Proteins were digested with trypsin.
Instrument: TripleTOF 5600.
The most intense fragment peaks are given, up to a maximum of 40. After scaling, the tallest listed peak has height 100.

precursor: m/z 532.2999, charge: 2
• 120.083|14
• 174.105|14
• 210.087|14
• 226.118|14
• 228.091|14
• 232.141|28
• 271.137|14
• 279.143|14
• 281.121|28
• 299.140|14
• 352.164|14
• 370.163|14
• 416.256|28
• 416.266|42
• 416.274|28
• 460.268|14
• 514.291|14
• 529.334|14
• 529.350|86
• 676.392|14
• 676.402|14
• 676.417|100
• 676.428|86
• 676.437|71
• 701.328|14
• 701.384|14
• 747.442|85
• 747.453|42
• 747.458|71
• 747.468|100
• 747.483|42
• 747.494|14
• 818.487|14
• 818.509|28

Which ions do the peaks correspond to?
232.141 y2 +GR, 416.266 y4 +AI, 529.350 y5 +L, 676.417 y6 +F, 747.453 y7 +A, 818.487 y8 +A, 460.268 y9++ +T, 299.140 b4-H2O, 120.083 F immonium

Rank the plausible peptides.
GSTAAFLAIGR
How sure: 0.99
Competing matches: n/a

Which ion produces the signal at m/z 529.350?
The m/z 529.350 peak is y5, meaning the last 5 residues (LAIGR), charge 1+.

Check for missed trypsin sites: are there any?
No site was missed.